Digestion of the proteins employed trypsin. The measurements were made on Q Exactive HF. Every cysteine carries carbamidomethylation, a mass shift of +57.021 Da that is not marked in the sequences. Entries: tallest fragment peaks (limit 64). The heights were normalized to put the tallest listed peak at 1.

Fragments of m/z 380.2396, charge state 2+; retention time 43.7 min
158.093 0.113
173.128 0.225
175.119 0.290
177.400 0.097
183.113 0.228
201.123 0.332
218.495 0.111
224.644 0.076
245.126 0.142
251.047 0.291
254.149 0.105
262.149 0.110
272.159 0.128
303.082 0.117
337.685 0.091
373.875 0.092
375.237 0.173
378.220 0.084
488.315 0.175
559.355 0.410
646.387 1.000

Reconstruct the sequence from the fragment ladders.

Precursor neutral mass is 758.465 Da (m/z 380.2396, charge state 2+).

Here is the y series, read from the C-terminus and starting from water plus a proton (19.018):
y1 175.119: +156.101 = R
y2 262.149: +87.030 = S
y3 375.237: +113.088 = L/I
y4 488.315: +113.078 = L/I
y5 559.355: +71.040 = A
y6 646.387: +87.032 = S
Gap from the last y ion to MH+: 113.08 = L/I

b series, reading in from the N-terminus, initial value a proton (1.007):
b2 201.123: +200.116 = maybe L/I + S, or T + V; order not shown
b3 272.159: +71.036 = A

Calculated mass 758.465 Da; matched peptide ISAIISR. The mass differences alone cannot distinguish L from I.

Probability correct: 98%
Interpreted peaks: y1 (175.119), y2 (262.149), y3 (375.237), y4 (488.315), y5 (559.355), y6 (646.387), b2 (201.123), b3 (272.159), y1-NH3 (158.093), y2-NH3 (245.126), b2-H2O (183.113), b3-H2O (254.149), a2 (173.128)